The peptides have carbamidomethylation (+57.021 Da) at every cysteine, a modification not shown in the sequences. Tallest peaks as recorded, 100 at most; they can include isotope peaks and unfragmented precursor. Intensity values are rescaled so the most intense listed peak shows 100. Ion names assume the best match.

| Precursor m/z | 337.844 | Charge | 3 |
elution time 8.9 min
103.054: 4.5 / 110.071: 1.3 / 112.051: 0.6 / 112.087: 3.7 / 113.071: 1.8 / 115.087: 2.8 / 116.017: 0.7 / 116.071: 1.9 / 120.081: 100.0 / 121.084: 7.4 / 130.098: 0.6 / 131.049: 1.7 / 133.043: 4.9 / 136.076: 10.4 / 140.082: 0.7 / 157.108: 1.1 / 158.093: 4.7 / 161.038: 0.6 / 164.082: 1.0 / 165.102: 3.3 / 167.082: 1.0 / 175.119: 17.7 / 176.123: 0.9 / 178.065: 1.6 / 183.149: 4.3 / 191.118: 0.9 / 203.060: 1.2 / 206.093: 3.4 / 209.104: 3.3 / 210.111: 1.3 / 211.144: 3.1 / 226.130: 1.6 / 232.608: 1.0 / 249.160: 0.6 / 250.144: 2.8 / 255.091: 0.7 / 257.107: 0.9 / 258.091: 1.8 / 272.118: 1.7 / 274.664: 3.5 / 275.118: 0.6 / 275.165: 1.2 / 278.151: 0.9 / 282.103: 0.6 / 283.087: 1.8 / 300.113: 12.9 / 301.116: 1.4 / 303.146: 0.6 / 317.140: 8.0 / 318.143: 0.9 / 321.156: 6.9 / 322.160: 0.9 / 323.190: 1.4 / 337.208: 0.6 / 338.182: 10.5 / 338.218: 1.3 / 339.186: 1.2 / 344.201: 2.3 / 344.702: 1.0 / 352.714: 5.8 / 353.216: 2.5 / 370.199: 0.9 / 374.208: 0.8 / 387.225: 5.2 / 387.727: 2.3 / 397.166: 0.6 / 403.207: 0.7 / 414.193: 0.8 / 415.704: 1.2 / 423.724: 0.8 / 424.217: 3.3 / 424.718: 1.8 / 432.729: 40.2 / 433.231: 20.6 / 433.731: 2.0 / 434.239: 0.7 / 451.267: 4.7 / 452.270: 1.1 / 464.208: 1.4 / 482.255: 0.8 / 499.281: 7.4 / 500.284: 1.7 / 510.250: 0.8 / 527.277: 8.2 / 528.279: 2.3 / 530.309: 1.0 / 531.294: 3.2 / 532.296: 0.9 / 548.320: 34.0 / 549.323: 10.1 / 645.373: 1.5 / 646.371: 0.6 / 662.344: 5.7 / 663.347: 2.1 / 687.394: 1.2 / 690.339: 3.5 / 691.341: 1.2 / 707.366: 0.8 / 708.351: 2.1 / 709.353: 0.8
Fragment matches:
y1	175.119
y3	451.267
y4	548.320
y4(2+)	274.664
y5(2+)	352.714
y6(2+)	432.729
b3	464.208
b3(2+)	232.608
y1-H2O	157.108
y1-NH3	158.093
y2-NH3	321.156
y3-NH3	434.239
y4-H2O	530.309
y4-NH3	531.294
y5-NH3	687.394
y5-NH3(2+)	344.201
y6-NH3(2+)	424.217
int. PI-CO	183.149
int. PI	211.144
int. CR	317.140
int. PIY	374.208
int. CRP	414.193
int. CRPI	527.277
imm(R-NH3)	112.087
imm(F)	120.081
imm(C(cam))	133.043
imm(Y)	136.076
imm(F) M+1	121.084
y1 M+1	176.123
y4(2+) M+1	275.165
int. CR M+1	318.143
y2-NH3 M+1	322.160
y5-NH3(2+) M+1	344.702
y5(2+) M+1	353.216
y6-NH3(2+) M+1	424.718
y6(2+) M+1	433.231
y6(2+) M+2	433.731
y3 M+1	452.270
int. CRPI M+1	528.279
y4-NH3 M+1	532.296
y4 M+1	549.323
Best hit: FCRPIYR
Probability: 0.99
Modifications: only the fixed ones; Formula: C46H70N14O10S; Monoisotopic mass: 1010.5120 Da; Matched intensity: 74%; Cleavages seen: 5 of 6; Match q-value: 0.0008; Neutral mass: 1010.510 Da; Stretches of unproven order: I5-Y6

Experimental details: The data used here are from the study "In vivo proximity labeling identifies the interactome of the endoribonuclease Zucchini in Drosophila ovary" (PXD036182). The sample was obtained from Drosophila melanogaster. Experimental condition: material: ovary; genotype: transgenic Zucchini-TurboID; treatment: bait: Zucchini-TurboID; extract: streptavidin-enriched biotinylated peptides. The protease here was trypsin. Fragmentation by HCD; spectra measured on Orbitrap Eclipse.